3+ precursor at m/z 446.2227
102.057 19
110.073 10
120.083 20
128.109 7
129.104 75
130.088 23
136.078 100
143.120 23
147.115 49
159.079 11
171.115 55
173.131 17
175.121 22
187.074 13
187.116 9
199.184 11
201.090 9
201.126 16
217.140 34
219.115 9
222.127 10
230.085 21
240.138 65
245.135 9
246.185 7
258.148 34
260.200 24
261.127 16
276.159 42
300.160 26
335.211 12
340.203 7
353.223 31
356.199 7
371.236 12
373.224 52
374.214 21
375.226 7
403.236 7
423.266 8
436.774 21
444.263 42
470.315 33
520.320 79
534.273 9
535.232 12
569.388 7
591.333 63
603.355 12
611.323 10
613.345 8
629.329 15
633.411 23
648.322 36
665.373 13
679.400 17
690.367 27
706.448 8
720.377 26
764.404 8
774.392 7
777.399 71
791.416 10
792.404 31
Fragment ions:
| m/z | ion |
|---|---|
| 110.073 | imm(H) |
| 120.083 | imm(F) |
| 130.088 | y1-NH3 |
| 136.078 | imm(Y) |
| 147.115 | y1 |
| 260.200 | y2 |
| 340.203 | y6^2 |
| 371.236 | y3-NH3 |
| 679.400 | y6 |
Proposed peptides:
1) YM[Oxidation]AEFPHGQLK (confidence 90%)
PTMs: oxidation on M2; Molecular formula: C61H89N15O17S; Calculated mass: 1335.6282 Da; Intensity explained: 17%; Bonds covered: 3 of 10; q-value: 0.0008; Precursor neutral mass: 1335.646 Da; Order not fixed by the main ion series: Y1-F5, P6-Q9

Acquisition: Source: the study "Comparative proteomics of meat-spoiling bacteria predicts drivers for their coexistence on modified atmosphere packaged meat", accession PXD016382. The sample: material: bacterial cells; medium: meat simulation medium; time: exponential growth phase. Proteolysis was carried out with trypsin. Fragment spectra were generated by HCD and measured on Q Exactive HF-X.